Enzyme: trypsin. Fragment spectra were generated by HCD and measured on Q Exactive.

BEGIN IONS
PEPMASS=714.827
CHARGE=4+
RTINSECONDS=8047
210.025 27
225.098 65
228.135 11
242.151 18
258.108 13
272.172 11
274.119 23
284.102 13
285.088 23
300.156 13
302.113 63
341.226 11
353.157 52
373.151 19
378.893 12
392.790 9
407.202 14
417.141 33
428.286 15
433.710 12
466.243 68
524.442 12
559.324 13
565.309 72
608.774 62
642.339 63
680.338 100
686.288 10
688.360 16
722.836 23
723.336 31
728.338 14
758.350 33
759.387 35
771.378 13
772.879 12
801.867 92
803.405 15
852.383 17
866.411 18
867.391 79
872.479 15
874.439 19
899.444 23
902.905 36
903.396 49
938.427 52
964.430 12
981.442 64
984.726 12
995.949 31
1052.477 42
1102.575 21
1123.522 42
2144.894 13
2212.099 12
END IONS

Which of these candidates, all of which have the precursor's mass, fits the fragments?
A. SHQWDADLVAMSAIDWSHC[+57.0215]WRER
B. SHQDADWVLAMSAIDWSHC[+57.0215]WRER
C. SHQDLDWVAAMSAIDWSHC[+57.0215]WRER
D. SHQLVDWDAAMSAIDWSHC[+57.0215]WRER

Which one? D, SHQLVDWDAAMSAIDWSHC[+57.0215]WRER. Matching the b and y ions to the spectrum gives 10 for A, 10 for B, 12 for C and 18 for D.

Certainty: 99%
Peak annotations: b2 = 225.098, internal-QL = 242.151, internal-DAA = 258.108, internal-WS = 274.119, internal-AID = 300.156, internal-DW = 302.113, b3 = 353.157, internal-WDA = 373.151, internal-DWD = 417.141, b7^2 = 433.710, b4 = 466.243, b5 = 565.309, y8^2 = 608.774, b6 = 680.338, y10^2 = 722.836, y10^2 13C = 723.336, y11^2 = 758.350, y12^2 = 801.867, b7 = 866.411, y13^2 = 867.391, y14^2 = 902.905, y15^2 = 938.427, b8-NH3 = 964.430, b8 = 981.442, y16^2 = 995.949, b9 = 1052.477, b10 = 1123.522